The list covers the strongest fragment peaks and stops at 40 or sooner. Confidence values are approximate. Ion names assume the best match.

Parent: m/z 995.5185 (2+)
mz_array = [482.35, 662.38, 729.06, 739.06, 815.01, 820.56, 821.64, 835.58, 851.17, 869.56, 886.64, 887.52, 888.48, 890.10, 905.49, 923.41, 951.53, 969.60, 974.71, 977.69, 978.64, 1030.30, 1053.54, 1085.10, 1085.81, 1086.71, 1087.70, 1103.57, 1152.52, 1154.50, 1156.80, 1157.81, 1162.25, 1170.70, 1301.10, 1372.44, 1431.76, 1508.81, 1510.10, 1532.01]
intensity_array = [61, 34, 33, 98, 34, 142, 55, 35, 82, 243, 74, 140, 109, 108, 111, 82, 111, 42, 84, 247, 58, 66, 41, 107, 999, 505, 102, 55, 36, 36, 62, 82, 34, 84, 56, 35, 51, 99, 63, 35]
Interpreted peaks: 482.35 y4, 820.56 y7, 1085.81 y10, 1156.80 y11, 1431.76 y14, 905.49 b9, 1170.70 b12, 1508.81 b15, 887.52 b9-H2O, 1152.52 b12-H2O, 821.64 y7 iso1, 1086.71 y10 iso1
Suggested sequence: ALQDMSSTAPPAPLQPSIR[Label:13C(6)15N(4)]
P(correct): 90%
Lower-ranked matches: none
Modifications: a heavy SILAC label on R19
Chemical formula: C79[13C]6H142N20[15N]4O28S
Explained intensity: 52%
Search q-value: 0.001
Source protein: Phosphatidylinositol 3,4,5-trisphosphate 5-phosphatase 2 (Inppl1, Q6P549)
Position in protein: 285-303
Order taken from the database: A1-M5, S6-T8, P10-A12, P13-Q15, P16-R19

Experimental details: The specimen is from Mus musculus. Recorded for this sample: strain: C2; material: myotubes; treatment: electrical pulse stimulation 4 h; time: differentiation day 4; extract: streptavidin pull-down of biotinylated proteins; mixed conditions: BirA* control, BirA*-FLNc d18-21 with biotin, BirA*-FLNc d18-21 without biotin. Digestion protease: trypsin. The measurements were made on LTQ Orbitrap Elite. Expect fragment mass errors of up to 0.5 m/z.